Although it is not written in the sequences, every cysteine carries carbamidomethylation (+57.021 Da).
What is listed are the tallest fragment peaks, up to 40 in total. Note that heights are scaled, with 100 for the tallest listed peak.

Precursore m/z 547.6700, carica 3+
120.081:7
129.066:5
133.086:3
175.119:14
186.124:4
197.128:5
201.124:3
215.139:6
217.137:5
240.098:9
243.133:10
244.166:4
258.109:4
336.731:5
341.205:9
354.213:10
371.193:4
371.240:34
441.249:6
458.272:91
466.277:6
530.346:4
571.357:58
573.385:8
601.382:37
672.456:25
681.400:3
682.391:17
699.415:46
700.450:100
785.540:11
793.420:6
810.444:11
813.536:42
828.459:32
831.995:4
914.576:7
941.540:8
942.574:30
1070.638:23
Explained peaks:
- 120.08: imm(F)
- 175.12: y1
- 186.12: y3^2+
- 197.13: int(PV)
- 201.12: int(LS)
- 215.14: int(LE-28)
- 240.10: int(EQ-18)
- 243.13: int(LE)
- 258.11: int(EQ)
- 341.21: y6-18^2+
- 354.21: y3-17
- 371.19: int(LEQ)
- 371.24: y3
- 441.25: y4-17
- 458.27: y4
- 530.35: b4
- 571.36: y5
- 573.39: a5
- 601.38: b5
- 672.46: a6
- 681.40: y6-18
- 682.39: y6-17
- 699.42: y6
- 700.45: b6
- 785.54: a7
- 810.44: y7-18
- 813.54: b7
- 828.46: y7
- 941.54: y8
- 942.57: b8
- 1070.64: b9
Assignment: LRLFAVLEQLSPVR
Confidence: 0.90
Lower-ranked matches: -
PTMs: none
Calculated monoisotopic mass: 1639.9774 Da
Error: +6.6 ppm
Share of listed intensity explained: 94%
Taxon: Homo sapiens
Order not fixed by the main ion series: L1-F4, P12-V13

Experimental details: Sample from Homo sapiens. Proteins were proteolysed with trypsin. Spectra were acquired by HCD fragmentation.